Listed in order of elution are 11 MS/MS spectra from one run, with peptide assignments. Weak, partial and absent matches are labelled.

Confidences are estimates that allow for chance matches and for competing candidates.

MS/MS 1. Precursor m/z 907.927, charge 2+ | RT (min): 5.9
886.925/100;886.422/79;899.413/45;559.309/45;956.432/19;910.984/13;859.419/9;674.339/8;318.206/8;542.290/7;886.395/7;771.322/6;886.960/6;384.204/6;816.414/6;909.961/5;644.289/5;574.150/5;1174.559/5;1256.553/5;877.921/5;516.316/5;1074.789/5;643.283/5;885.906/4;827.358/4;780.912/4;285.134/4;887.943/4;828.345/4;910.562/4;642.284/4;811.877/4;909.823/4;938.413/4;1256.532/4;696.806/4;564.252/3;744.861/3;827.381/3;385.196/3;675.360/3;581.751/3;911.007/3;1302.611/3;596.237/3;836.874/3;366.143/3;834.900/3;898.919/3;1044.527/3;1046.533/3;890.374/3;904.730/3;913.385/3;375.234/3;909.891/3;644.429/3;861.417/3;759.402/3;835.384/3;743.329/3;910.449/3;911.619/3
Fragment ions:
| m/z | ion |
|---|---|
| 318.206 | y2 +KK[+43.0058] |
| 375.234 | y3 +G |
| 559.309 | y5 +PS |
| 674.339 | y6 +D |
| 859.419 | y8 +GQ |
| 1044.527 | y10 +GK |
| 1302.611 | y12 +EE |
| 285.134 | b2 +FH |
| 384.204 | b3 +V |
| 642.284 | b5 +EE |
| 771.322 | b6 +E |
| 828.345 | b7 +G |
| 956.432 | b8 +K |
| 1256.553 | b11 +GQD |
| 542.290 | y5-17 |
| 938.413 | b8-18 |
| 743.329 | a6 |
| 898.919 | precursor-18^2 |
| 899.413 | precursor-17^2 |
Proposed peptides:
1. FHVEEEGKGQDPSGKK[+43.0058] [60%]
2. FHVEEEGKGQDPSGK[+43.0058]K [30%]
Precursor neutral mass: 1813.839 Da

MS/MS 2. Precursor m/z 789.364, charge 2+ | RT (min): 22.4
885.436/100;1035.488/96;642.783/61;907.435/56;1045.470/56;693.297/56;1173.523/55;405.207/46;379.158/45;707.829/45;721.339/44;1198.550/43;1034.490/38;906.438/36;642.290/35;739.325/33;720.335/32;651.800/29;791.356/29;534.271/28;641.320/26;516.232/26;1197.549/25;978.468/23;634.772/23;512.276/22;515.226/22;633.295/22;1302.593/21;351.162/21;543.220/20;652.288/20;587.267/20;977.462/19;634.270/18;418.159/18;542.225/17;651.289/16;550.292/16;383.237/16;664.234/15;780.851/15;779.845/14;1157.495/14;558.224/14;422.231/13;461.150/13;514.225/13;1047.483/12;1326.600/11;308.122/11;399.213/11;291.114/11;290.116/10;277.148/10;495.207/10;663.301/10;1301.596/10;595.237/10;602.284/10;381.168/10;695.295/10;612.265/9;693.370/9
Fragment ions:
| m/z | ion |
|---|---|
| 383.237 | y3 +HVK |
| 512.276 | y4 +E |
| 641.320 | y5 +E |
| 885.436 | y7 +PF |
| 1045.470 | y8 +C[+57.0215] |
| 1173.523 | y9 +Q |
| 587.267 | y9^2 |
| 1301.596 | y10 +Q |
| 651.289 | y10^2 |
| 707.829 | y11^2 +L |
| 277.148 | b2 +YL |
| 405.207 | b3 +Q |
| 693.297 | b5 +QC[+57.0215] |
| 514.225 | y8-18^2 |
| 642.290 | y10-18^2 |
| 642.783 | y10-17^2 |
| 516.232 | b4-17 |
| 780.851 | precursor-17^2 |
Proposed peptides:
1. YLQQC[+57.0215]PFEEHVK [99%]
Elemental formula: C71H104N18O21S
Calculated mass: 1576.7344 Da
Explained intensity: 38%
Backbone bonds with an ion: 8 of 11
Precursor neutral mass: 1576.713 Da
Termini: one end was not made by the enzyme

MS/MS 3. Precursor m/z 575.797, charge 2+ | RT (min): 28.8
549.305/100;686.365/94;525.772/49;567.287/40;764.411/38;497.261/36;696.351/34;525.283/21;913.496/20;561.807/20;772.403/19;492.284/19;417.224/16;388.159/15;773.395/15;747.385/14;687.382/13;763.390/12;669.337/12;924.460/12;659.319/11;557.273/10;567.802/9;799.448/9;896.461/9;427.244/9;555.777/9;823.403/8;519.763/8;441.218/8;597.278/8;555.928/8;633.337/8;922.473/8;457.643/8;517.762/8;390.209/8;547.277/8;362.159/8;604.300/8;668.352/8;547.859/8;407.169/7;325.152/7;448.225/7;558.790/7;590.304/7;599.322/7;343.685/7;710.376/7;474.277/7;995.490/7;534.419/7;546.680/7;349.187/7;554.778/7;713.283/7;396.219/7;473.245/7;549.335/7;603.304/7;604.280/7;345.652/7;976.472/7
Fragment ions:
| m/z | ion |
|---|---|
| 492.284 | y4 |
| 549.305 | y5 +G |
| 686.365 | y6 +H |
| 343.685 | y6^2 |
| 799.448 | y7 +L |
| 913.496 | y8 +N |
| 659.319 | b7 |
| 772.403 | b8 +L |
| 976.472 | b10 +FG |
| 474.277 | y4-18 |
| 669.337 | y6-17 |
| 896.461 | y8-17 |
| 497.261 | y9-17^2 |
| 525.772 | y10-17^2 |
| 567.287 | precursor-17^2 |
Proposed peptides:
1. T[-18.0106]GPNLHGLFGR [60%]
Precursor neutral mass: 1149.579 Da

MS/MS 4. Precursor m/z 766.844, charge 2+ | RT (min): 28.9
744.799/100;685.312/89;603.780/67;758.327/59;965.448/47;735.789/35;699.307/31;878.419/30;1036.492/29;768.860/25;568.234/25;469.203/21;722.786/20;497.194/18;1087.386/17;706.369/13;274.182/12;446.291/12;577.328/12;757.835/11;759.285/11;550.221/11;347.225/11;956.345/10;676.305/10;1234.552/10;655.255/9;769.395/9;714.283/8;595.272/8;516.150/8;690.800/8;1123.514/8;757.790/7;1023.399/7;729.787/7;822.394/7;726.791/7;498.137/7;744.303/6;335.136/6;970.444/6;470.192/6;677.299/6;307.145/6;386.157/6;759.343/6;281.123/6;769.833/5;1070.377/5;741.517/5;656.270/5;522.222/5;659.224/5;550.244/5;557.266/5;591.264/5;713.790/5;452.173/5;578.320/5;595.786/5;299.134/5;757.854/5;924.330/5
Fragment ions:
| m/z | ion |
|---|---|
| 347.225 | y3 +SLK |
| 446.291 | y4 +V |
| 577.328 | y5 +M |
| 706.369 | y6 +E |
| 878.419 | y8 +GD |
| 965.448 | y9 +S |
| 1036.492 | y10 +A |
| 1123.514 | y11 +S |
| 603.780 | y12^2 +T[-18.0106] |
| 685.312 | y13^2 +Y |
| 497.194 | b4 |
| 568.234 | b5 +A |
| 655.255 | b6 +S |
| 956.345 | b9 +GDE |
| 1087.386 | b10 +M |
| 595.272 | y12-17^2 |
| 676.305 | y13-18^2 |
| 550.221 | b5-18 |
| 299.134 | a2 |
| 469.203 | a4 |
| 757.835 | precursor-18^2 |
| 758.327 | precursor-17^2 |
Proposed peptides:
1. YYT[-18.0106]SASGDEMVSLK [85%]
Elemental formula: C67H101N15O24S
Calculated mass: 1531.6865 Da
Explained intensity: 54%
Backbone bonds with an ion: 10 of 13
Precursor neutral mass: 1531.673 Da

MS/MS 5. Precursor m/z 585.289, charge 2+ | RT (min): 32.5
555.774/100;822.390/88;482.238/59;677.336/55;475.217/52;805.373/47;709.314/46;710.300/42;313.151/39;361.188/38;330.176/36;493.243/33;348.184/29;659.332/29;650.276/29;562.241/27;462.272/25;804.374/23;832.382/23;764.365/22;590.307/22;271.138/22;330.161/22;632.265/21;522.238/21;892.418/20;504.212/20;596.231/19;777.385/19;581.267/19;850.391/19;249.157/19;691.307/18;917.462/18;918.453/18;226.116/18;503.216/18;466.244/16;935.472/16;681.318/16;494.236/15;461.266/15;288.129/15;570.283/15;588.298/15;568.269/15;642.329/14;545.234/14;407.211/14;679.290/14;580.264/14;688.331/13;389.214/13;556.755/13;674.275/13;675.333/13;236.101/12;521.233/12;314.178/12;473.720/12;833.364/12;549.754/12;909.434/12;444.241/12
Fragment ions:
| m/z | ion |
|---|---|
| 348.184 | y3 +SNK |
| 461.266 | y4 +L |
| 590.307 | y5 +E |
| 659.332 | y6 +S[-18.0106] |
| 330.176 | y6^2 |
| 935.472 | y8 +LY |
| 580.264 | b5 |
| 709.314 | b6 +E |
| 822.390 | b7 +L |
| 909.434 | b8 +S |
| 444.241 | y4-17 |
| 804.374 | y7-18 |
| 805.373 | y7-17 |
| 917.462 | y8-18 |
| 918.453 | y8-17 |
| 493.243 | b4-18 |
| 691.307 | b6-18 |
| 681.318 | a6 |
| 330.161 | internal-ELS |
| 475.217 | internal-LYS[-18.0106]E |
Proposed peptides:
1. SFLYS[-18.0106]ELSNK [50%]
Precursor neutral mass: 1168.563 Da

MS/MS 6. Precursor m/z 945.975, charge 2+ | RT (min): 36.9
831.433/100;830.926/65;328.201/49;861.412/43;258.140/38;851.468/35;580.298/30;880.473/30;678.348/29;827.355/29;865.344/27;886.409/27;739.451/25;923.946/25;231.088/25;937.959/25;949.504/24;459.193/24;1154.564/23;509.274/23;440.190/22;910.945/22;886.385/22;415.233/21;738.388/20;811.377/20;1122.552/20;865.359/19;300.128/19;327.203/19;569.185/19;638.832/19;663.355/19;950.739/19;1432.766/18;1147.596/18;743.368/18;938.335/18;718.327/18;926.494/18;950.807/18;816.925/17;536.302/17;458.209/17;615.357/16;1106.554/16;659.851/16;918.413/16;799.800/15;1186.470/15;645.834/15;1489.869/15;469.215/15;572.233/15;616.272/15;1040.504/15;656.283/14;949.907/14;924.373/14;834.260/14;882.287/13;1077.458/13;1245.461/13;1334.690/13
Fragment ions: -
Proposed peptides: no peptide assigned
Precursor neutral mass: 1889.935 Da

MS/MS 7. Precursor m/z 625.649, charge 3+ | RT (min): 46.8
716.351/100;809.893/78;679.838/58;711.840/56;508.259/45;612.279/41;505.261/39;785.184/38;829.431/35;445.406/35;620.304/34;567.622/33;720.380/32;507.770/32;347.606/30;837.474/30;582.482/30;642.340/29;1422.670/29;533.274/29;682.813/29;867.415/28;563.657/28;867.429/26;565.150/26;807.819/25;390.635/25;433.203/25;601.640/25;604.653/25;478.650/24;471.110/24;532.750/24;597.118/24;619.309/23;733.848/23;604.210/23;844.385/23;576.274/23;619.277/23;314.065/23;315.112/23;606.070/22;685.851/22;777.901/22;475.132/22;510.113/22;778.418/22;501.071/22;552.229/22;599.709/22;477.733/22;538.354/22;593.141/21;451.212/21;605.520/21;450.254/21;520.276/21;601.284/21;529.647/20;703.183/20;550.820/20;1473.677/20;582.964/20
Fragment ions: -
Proposed peptides: unidentified
Precursor neutral mass: 1873.925 Da

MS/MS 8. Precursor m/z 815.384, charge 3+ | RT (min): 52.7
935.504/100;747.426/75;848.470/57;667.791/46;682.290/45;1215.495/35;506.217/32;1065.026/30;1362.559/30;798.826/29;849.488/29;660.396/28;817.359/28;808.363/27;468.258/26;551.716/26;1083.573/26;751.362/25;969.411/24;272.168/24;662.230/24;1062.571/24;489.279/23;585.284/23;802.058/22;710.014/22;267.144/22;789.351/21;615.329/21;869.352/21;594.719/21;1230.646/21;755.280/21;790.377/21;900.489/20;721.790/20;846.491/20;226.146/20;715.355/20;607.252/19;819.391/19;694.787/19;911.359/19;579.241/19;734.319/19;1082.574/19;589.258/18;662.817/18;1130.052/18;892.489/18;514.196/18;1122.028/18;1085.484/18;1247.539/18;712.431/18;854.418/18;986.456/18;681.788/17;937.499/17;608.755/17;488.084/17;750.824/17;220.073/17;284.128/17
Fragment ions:
| m/z | ion |
|---|---|
| 660.396 | y6 |
| 747.426 | y7 +S |
| 848.470 | y8 +T |
| 935.504 | y9 +S |
| 468.258 | y9^2 |
| 1082.574 | y10 +F |
| 615.329 | y11^2 +F |
| 551.716 | b10^2 |
| 1215.495 | b11 +L |
| 1362.559 | b12 +F |
| 681.788 | b12^2 |
| 798.826 | b14^2 +FS |
Proposed peptides:
1. GEM[+15.9949]MDLQHGSLFFSTSKITAGK[+43.0058] [20%]
2. GEMM[+15.9949]DLQHGSLFFSTSK[+43.0058]ITAGK [10%]
3. GEM[+15.9949]MDLQHGSLFFSTSK[+43.0058]ITAGK [10%]
Precursor neutral mass: 2443.130 Da

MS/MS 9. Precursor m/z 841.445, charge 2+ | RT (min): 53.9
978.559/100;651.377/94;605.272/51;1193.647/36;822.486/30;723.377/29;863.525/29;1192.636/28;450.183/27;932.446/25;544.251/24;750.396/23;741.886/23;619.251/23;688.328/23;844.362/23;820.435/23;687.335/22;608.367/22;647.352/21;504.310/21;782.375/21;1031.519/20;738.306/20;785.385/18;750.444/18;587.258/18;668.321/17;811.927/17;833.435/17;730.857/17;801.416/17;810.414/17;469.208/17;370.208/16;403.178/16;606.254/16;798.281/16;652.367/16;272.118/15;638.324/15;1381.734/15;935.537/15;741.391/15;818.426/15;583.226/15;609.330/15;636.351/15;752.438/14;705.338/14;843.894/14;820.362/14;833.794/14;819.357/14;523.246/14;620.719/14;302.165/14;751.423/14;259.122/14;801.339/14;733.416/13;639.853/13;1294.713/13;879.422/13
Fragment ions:
| m/z | ion |
|---|---|
| 504.310 | y4 |
| 651.377 | y5 +F |
| 750.444 | y6 +V |
| 863.525 | y7 +I |
| 978.559 | y8 +D |
| 1192.636 | y10 +DV |
| 647.352 | y11^2 +T |
| 741.391 | y13^2 +TS |
| 302.165 | b3 +TVT |
| 605.272 | b6 +STD |
| 819.357 | b8 +VD |
| 932.446 | b9 +I |
| 1031.519 | b10 +V |
| 733.416 | y6-17 |
| 587.258 | b6-18 |
| 403.178 | internal-STDV |
| 741.886 | y13^2+i |
| 820.362 | b8+i |
| 1193.647 | y10+i |
Proposed peptides:
1. TVTSTDVDIVFSK[+43.0058]VK [75%]
2. TVTSTDVDIVFSKVK[+43.0058] [10%]
Precursor neutral mass: 1680.875 Da

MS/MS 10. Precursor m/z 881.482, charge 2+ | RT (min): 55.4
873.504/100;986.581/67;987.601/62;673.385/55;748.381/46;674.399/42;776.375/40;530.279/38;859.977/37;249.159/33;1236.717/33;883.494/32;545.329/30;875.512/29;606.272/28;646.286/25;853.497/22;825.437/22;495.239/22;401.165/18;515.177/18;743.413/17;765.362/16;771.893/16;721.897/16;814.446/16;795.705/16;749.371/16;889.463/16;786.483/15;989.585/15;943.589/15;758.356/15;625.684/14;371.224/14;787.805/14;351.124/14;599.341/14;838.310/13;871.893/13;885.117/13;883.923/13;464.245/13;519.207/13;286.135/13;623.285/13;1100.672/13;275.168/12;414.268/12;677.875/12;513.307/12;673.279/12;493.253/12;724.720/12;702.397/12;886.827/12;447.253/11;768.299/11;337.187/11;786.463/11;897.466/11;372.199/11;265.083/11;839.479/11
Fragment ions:
| m/z | ion |
|---|---|
| 275.168 | y2 +QK |
| 545.329 | y4 +VK[+43.0058] |
| 673.385 | y5 +Q |
| 786.483 | y6 +L |
| 873.504 | y7 +S |
| 986.581 | y8 +I |
| 743.413 | y13^2 |
| 606.272 | b5 |
| 776.375 | b7 +GL |
| 889.463 | b8 +I |
| 758.356 | b7-18 |
| 249.159 | a2 |
| 748.381 | a7 |
| 286.135 | internal-DGL |
| 371.224 | internal-GLIS |
| 401.165 | internal-DDGL |
Proposed peptides:
1. IYVDDGLISLQVK[+43.0058]QK [30%]
2. IYVDDGLISLQVKQK[+43.0058] [10%]
Precursor neutral mass: 1760.949 Da

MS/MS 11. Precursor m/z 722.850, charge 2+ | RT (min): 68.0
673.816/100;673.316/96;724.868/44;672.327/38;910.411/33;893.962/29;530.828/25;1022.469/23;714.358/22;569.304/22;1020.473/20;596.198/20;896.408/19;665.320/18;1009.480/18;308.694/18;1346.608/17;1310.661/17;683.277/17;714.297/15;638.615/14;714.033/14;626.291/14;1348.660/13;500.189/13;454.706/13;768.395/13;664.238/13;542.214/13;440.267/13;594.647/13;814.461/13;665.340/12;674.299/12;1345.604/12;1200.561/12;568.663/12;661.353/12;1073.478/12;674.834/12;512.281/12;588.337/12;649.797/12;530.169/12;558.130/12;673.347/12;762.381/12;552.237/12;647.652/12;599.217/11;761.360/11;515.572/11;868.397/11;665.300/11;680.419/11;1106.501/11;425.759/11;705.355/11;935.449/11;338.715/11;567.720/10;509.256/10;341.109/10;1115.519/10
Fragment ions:
| m/z | ion |
|---|---|
| 672.327 | y5 |
| 1020.473 | y8 +SNF |
| 673.316 | y11^2 +PDL |
| 512.281 | b5 |
| 714.358 | precursor-17^2 |
| 673.816 | y11^2+i |
Proposed peptides:
1. VPDLSNFYAQYK [45%]
Precursor neutral mass: 1443.685 Da

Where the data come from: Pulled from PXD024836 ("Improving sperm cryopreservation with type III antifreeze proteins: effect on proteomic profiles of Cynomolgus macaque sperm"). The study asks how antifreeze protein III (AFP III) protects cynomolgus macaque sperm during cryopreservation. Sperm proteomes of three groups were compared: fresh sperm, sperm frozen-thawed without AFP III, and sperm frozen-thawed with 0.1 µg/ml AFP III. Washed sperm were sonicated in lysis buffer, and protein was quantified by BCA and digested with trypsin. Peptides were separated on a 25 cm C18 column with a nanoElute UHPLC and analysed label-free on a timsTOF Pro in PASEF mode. Recorded for this sample: organism: Macaca fascicularis; material: sperm. Proteins were digested with trypsin. The experiment used timsTOF Pro as its mass spectrometer.